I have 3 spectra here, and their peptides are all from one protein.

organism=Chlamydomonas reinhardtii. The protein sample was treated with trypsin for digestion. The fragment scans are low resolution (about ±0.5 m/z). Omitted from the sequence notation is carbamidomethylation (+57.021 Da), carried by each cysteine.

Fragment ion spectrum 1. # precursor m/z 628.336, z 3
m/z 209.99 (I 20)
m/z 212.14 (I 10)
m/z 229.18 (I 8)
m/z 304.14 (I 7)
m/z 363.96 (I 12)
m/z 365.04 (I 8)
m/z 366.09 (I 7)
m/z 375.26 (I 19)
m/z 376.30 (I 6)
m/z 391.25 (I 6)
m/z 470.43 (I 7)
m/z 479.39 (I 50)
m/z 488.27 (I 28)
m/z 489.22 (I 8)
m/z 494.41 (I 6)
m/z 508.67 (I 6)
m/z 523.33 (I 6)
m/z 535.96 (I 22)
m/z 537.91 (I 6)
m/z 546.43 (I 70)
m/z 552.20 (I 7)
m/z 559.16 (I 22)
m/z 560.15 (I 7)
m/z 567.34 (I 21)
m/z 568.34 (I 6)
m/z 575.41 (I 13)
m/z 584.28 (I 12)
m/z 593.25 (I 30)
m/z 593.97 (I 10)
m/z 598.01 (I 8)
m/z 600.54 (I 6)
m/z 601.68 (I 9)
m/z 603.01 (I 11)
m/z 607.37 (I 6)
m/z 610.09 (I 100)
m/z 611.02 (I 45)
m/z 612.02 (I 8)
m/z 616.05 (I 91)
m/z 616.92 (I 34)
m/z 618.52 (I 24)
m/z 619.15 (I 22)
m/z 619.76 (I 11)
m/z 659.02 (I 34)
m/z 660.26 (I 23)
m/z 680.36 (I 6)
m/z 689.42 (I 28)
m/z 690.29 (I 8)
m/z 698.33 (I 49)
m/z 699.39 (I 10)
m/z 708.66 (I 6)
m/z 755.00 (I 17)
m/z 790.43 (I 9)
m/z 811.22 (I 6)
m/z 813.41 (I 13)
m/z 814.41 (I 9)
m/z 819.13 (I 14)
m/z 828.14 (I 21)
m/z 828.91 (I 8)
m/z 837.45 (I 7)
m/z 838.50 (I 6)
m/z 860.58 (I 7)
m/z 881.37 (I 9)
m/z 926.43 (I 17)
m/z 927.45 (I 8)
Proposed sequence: LDPQLMDLPSLTALAER [secure]
Peak labels: y9 2+ = 479.39, b6 or b13 2+ = 698.33, y12 2+ = 659.02, y11 2+ = 593.25, y4 = 488.27, b13-H2O 2+ = 689.42, y10 2+ = 535.96, y5 = 559.16, b5 = 567.34, y15 2+ = 828.14, y3 = 375.26, b8 = 926.43, b14 2+ = 755.00, b7 = 813.41, y11-H2O 2+ = 584.28, b15 2+ = 790.43, b8 M+1 = 927.45, b2 = 229.18, y4 M+1 = 489.22, y8 = 860.58, y2 = 304.14, y5 M+1 = 560.15, b5 M+1 = 568.34, b6-H2O = 680.36, y3 M+1 = 376.30

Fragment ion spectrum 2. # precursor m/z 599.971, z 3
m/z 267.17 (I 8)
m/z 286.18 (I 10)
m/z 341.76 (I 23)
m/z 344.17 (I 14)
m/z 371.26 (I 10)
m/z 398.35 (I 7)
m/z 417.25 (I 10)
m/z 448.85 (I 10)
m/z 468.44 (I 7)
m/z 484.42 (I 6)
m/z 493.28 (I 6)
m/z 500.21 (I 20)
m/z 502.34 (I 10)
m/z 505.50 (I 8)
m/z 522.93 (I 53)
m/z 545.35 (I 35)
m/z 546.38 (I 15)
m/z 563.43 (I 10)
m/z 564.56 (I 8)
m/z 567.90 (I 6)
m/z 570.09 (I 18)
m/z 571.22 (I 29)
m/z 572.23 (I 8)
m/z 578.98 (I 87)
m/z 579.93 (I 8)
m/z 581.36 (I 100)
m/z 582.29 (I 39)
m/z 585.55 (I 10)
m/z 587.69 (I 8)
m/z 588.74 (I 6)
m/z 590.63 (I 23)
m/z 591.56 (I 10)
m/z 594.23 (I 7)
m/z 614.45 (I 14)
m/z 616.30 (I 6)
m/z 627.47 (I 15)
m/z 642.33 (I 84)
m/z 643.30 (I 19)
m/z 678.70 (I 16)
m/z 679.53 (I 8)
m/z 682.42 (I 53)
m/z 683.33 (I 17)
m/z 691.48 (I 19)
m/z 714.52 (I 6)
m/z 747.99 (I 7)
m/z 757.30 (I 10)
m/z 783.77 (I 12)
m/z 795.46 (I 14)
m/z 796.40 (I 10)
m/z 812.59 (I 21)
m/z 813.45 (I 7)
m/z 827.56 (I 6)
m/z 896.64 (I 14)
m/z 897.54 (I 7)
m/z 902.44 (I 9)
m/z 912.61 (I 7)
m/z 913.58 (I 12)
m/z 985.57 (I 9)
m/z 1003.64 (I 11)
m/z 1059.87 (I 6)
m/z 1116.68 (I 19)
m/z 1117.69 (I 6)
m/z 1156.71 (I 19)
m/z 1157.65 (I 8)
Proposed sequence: RDNNAAPYTLHQLER [secure]
Peak labels: y9 2+ = 578.98, b6 = 642.33, y5 = 682.42, y4 = 545.35, b5 = 571.22, y5 2+ = 341.76, b14 2+ or y14-H2O 2+ = 812.59, b4 = 500.21, y9 = 1156.71, b10 = 1116.68, b12 2+ = 691.48, b6 M+1 = 643.30, y5 M+1 = 683.33, b11 2+ = 627.47, y4 M+1 = 546.38, y7 = 896.64, y10 2+ = 614.45, y6 = 795.46, b9 = 1003.64, b9 2+ = 502.34, y7 2+ = 448.85, y3 = 417.25, b5 2+ or y2-H2O = 286.18, b8 = 902.44, y9 M+1 = 1157.65, b5 M+1 = 572.23, y7 M+1 = 897.54, b13 2+ = 747.99, y6 2+ = 398.35, prec-H2O 3+ = 594.23, b10 M+1 = 1117.69

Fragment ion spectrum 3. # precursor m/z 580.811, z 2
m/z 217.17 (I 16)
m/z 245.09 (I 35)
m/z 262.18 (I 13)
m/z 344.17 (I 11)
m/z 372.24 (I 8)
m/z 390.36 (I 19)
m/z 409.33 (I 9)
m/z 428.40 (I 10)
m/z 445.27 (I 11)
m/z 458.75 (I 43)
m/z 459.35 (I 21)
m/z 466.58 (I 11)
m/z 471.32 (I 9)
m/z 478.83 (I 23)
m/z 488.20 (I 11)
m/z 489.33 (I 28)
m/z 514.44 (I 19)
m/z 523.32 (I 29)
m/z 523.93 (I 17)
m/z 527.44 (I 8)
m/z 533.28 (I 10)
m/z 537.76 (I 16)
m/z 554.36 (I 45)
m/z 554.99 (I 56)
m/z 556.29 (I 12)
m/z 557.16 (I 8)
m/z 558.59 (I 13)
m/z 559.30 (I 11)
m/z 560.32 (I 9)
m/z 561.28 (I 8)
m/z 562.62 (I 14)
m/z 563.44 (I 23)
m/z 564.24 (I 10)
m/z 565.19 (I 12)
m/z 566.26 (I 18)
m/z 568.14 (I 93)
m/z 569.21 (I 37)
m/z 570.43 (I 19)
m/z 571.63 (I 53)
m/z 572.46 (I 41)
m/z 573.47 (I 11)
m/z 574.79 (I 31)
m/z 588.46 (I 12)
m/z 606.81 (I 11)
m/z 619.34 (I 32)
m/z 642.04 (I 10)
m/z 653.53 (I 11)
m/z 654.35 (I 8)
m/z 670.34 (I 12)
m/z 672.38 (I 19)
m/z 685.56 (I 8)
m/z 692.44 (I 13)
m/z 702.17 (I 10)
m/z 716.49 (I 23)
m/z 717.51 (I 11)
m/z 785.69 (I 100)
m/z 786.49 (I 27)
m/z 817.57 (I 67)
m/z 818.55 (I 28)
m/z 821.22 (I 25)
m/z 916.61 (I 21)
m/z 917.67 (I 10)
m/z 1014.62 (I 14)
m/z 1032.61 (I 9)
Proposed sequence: DEVTQVVKDK [secure]
Peak labels: y7 = 817.57, prec-H2O 2+ = 571.63, y8 2+ = 458.75, b2 = 245.09, y9 2+ = 523.32, y4 = 489.33, y7 M+1 = 818.55, y6 = 716.49, y8 = 916.61, y3 = 390.36, b6 = 672.38, a2 = 217.17, b9 = 1014.62, y2 = 262.18, b5-NH3 = 556.29, y5 = 588.46, b3 = 344.17, y6 M+1 = 717.51, b4 = 445.27, y8 M+1 = 917.67, y4-H2O = 471.32, y7 2+ = 409.33, y3-H2O = 372.24

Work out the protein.
Low-CO2 inducible protein LCIC (LciC, Q75NZ1).

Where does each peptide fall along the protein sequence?
DEVTQVVKDK (121-130), LDPQLMDLPSLTALAER (251-267), RDNNAAPYTLHQLER (413-427).

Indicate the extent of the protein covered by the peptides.
The covered part amounts to 42 of 443 residues (9%).